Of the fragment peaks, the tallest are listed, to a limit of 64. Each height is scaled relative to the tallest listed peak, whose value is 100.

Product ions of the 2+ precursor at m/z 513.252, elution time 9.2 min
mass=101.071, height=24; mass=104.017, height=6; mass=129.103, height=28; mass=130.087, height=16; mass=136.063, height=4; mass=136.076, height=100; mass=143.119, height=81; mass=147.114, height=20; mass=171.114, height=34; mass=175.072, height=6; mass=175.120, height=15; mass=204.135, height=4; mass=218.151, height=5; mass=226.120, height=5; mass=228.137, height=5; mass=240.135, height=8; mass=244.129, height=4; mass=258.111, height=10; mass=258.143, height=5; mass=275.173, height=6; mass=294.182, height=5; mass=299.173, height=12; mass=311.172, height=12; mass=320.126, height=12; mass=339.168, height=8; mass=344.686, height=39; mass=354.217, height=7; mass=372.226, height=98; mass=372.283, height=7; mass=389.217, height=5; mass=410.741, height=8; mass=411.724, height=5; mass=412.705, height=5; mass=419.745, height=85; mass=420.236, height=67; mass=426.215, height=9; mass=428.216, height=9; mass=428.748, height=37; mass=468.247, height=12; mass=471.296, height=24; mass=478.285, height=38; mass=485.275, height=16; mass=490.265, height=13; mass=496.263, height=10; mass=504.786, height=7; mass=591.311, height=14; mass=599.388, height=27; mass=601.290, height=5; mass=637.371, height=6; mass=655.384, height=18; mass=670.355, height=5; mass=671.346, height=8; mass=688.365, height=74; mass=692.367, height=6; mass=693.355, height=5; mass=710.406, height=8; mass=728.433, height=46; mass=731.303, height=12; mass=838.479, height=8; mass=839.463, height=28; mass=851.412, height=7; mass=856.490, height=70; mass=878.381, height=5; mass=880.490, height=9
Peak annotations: 147.114 is y1 +K; 204.135 is y2 +G; 389.217 is y4 +AN; 490.265 is y5 +T; 591.311 is y6 +T; 688.365 is y7 +P; 344.686 is y7++; 426.215 is y8++ +Y; 175.072 is b2 +SS; 129.103 is y1-H2O; 130.087 is y1-NH3; 670.355 is y7-H2O; 671.346 is y7-NH3; 320.126 is b3-H2O; 136.076 is immonium Y
Rank 1: SSYPTTANGK [near certain]
Modified residues: none
Elemental formula: C43H68N12O17
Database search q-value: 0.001
Observed mass: 1024.489 Da
Cleavage: one end was not made by the enzyme
Order not fixed by the main ion series: A7-N8

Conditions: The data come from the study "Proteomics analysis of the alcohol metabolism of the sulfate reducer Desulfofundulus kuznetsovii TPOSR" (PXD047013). Sample source (organism): Desulfofundulus sp. TPOSR. Cell pellets sonicated in Tris-HCl, reduced (DTT), denatured (urea), alkylated (acrylamide), protein aggregation capture on magnetic beads, trypsin digestion, C8 cleanup; nanoLC C18 50 min gradient, Orbitrap Exploris 480 MS/MS, label-free quantification. Conditions of this sample: strain: TPOSR (DSM 110707); genome: GCF_011393055.1; material: cells; treatment: lactate (20 mM) as electron donor; time: mid-exponential phase. The proteins were cleaved with trypsin. Setup: Orbitrap Exploris 480, HCD.